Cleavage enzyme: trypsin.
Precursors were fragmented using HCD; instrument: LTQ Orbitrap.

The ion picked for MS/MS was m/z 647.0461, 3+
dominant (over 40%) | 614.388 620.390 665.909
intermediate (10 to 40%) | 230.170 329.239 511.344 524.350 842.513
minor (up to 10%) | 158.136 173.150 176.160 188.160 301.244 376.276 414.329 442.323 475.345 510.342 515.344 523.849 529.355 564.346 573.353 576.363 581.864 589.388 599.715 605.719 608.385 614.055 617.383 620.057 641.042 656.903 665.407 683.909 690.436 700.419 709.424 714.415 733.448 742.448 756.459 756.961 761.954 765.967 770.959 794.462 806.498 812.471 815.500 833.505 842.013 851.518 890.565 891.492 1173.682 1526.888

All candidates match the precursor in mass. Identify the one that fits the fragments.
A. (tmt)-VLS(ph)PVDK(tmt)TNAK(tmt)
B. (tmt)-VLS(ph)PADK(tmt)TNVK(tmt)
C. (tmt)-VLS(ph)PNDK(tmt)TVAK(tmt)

B, sequence (tmt)-VLS(ph)PADK(tmt)TNVK(tmt). Matched b and y fragment ions: 6 for A, 10 for B and 5 for C.

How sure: 99%
Interpreted peaks:
y1	376.276
y2	475.345
y3	589.388
y4	690.436
y5²⁺	524.350
y6²⁺	581.864
y7²⁺	617.383
y8²⁺	665.909
b1	329.239
b2	442.323
y5-H2O²⁺	515.344
y6-NH3²⁺	573.353
y8-H2O²⁺	656.903
y9-H3PO4²⁺	700.419
y10-H3PO4²⁺	756.961
b3-H3PO4	511.344
b6-H3PO4	794.462
b7-H3PO4²⁺	576.363
b9-H3PO4²⁺	683.909
b10-H3PO4²⁺	733.448
a1	301.244
a2	414.329
p-H3PO4³⁺	614.388
p-H2O³⁺	641.042
whole tag	230.170